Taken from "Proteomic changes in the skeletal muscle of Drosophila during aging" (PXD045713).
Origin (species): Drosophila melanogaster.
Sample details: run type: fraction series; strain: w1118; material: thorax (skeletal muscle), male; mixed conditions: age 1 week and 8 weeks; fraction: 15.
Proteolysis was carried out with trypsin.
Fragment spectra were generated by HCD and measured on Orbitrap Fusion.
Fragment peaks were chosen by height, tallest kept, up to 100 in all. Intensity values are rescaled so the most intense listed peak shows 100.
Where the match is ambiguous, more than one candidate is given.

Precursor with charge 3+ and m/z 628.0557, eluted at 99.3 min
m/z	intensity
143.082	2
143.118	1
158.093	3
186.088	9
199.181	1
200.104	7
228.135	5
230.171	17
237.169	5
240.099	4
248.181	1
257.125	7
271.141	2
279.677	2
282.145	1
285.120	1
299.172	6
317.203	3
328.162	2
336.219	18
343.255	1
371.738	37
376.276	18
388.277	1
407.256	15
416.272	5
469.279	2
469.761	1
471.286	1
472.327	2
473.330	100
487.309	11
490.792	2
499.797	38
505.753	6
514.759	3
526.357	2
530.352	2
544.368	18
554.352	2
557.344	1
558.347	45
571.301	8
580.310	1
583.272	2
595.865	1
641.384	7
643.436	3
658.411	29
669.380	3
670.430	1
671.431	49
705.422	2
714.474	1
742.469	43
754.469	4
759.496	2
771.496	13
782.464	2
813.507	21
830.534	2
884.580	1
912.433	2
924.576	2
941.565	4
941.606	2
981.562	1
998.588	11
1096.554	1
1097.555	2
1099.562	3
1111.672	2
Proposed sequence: [+229.1629]-SVAALAAQGLLNAPK[+229.1629] - 0.99
Chemical formula: C79[13C]8H150N20[15N]2O23
Calculated mass: 1881.1453 Da
Precursor error: -0.0 ppm
Intensity explained: 73%
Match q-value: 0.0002
Order not fixed by the main ion series: none
Ions assigned: 143.082 (int AA) | 158.093 (int QG-CO) | 186.088 (int QG) | 200.104 (int AQ) | 228.135 (int LN) | 230.171 (tag ion) | 237.169 (y2²⁺) | 257.125 (int AQG) | 271.141 (int AAQ) | 299.172 (int QGL) | 317.203 (b1) | 328.162 (int AAQG) | 376.276 (y1) | 388.277 (a2) | 416.272 (b2) | 473.330 (y2) | 487.309 (b3) | 526.357 (y3-H2O) | 530.352 (a4) | 544.368 (y3) | 558.347 (b4) | 641.384 (y4-NH3) | 643.436 (a5) | 658.411 (y4) | 671.431 (b5) | 714.474 (a6) | 742.469 (b6) | 754.469 (y5-NH3) | 771.496 (y5) | 813.507 (b7) | 884.580 (y6) | 924.576 (y7-NH3) | 941.565 (b8) | 941.606 (y7) | 981.562 (b9-NH3) | 998.588 (b9) | 1111.672 (b10)